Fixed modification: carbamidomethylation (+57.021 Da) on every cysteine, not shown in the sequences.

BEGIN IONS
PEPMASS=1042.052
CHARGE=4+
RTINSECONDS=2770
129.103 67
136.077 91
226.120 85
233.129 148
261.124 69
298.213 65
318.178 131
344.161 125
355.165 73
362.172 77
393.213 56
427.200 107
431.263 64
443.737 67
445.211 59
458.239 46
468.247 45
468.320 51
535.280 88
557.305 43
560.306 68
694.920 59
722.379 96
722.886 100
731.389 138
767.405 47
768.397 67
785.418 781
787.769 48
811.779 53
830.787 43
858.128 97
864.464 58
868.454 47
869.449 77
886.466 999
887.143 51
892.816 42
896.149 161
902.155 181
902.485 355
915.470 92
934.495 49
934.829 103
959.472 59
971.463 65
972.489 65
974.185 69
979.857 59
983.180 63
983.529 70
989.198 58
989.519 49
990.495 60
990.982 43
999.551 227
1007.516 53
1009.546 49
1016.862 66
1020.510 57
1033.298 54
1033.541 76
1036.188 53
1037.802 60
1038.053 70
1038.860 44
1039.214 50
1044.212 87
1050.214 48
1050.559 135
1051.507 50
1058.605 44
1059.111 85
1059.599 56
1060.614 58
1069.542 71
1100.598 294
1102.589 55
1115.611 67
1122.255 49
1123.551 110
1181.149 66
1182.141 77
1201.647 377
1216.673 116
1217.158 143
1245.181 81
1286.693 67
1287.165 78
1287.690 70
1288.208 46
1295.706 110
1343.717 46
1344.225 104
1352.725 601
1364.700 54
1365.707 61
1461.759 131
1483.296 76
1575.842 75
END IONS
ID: LAILGIHNEVSKIVQTYHVNMAGTNPYTTITPQEINGK
Est. probability: 99%
Chemical formula: C185H298N50O57S
Theoretical neutral mass: 4164.1678 Da
Matched intensity: 68%
Bond coverage: 19 of 37
Order taken from the database: L1-I3, L4-G5, I6-V10, S11-I13, V14-V19, N20-M21, P32-Q33, N36-K38
Identified fragments: 129.10 (y1-H2O+), 136.08 (immonium Y), 226.12 (internal PQ), 233.13 (internal PY-CO), 261.12 (internal PY), 298.21 (b3+), 318.18 (y3+), 344.16 (internal PYT-H2O), 355.17 (internal PQE), 362.17 (internal PYT), 393.21 (y7++), 431.26 (y4+), 443.74 (y8++), 468.25 (internal PQEI), 468.32 (b5+), 560.31 (y5+), 694.92 (b13++), 722.38 (y13-H2O++), 722.89 (y13-H2O++ isotope), 731.39 (y13++), 767.41 (y7-H2O+), 768.40 (y7-NH3+), 785.42 (y7+), 787.77 (b21+++), 868.45 (y8-H2O+), 869.45 (y8-NH3+), 886.47 (y8+), 902.16 (b25+++), 902.49 (b25+++ isotope), 934.50 (b26+++), 934.83 (b26+++ isotope), 959.47 (y18-H2O++), 999.55 (y9+), 1037.80 (precursor-NH3++++), 1038.05 (precursor-NH3++++ isotope), 1058.61 (b19++), 1059.11 (b19++ isotope), 1060.61 (b10+), 1100.60 (y10+), 1181.15 (b21++), 1201.65 (y11+), 1216.67 (b22++), 1245.18 (b23++), 1286.69 (b24-H2O++), 1295.71 (b24++), 1343.72 (b25-H2O++), 1344.23 (b25-H2O++ isotope), 1352.73 (b25++), 1364.70 (y12+), 1365.71 (y12+ isotope), 1461.76 (y13+)

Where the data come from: The sample is from Homo sapiens. The digesting enzyme was trypsin. Which fragmentation method? HCD.